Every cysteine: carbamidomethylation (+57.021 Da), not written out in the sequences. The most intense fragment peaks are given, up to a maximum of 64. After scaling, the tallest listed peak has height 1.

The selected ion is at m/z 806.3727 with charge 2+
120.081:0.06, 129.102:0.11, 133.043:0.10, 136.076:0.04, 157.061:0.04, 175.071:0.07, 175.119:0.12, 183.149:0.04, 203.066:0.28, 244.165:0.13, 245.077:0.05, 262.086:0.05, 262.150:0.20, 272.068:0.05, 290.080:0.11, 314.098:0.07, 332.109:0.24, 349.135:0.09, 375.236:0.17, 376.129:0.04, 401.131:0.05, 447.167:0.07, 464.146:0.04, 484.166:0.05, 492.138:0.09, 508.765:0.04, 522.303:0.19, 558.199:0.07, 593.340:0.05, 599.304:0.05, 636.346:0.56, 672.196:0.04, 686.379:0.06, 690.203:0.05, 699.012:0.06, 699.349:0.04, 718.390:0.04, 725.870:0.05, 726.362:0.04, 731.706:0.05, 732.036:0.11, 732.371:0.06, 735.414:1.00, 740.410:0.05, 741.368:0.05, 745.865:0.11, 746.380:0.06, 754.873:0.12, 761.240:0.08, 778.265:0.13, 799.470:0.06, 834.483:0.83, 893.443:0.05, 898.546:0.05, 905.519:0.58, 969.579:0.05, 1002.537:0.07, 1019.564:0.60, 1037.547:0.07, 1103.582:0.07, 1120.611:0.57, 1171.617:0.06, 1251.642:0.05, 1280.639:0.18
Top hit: SDECTNAVVNFLSR
Posterior probability: 99%
Matched intensity: 77%
Bond coverage: 12 of 13
Source protein: Enoyl-CoA delta isomerase 2 (ECI2, O75521)
Protein positions: 377-390
Taxon: Homo sapiens
Measured neutral mass: 1610.731 Da
Residues the ladder does not order: S1-D2
Identified fragments: 735.414 -> y6, 834.483 -> y7, 1019.564 -> y9, 905.519 -> y8, 1120.611 -> y10, 636.346 -> y5, 203.066 -> b2, 332.109 -> b3, 262.150 -> y2, 522.303 -> y4, 1280.639 -> y11, 375.236 -> y3, 778.265 -> b7, 175.119 -> y1, 290.080 -> int EC, 133.043 -> imm(C(cam)), 492.138 -> b4, 761.240 -> b7-NH3, 1103.582 -> y10-NH3, 1002.537 -> y9-NH3, 314.098 -> b3-H2O, 447.167 -> int CTNA, 175.071 -> a2, 120.081 -> imm(F), 262.086 -> int CT, 690.203 -> b6-NH3, 245.077 -> int DE, 272.068 -> int EC-H2O, 718.390 -> y6-NH3, 376.129 -> int CTN, 464.146 -> a4

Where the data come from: Derived from Homo sapiens. For these spectra the fragmentation method was HCD.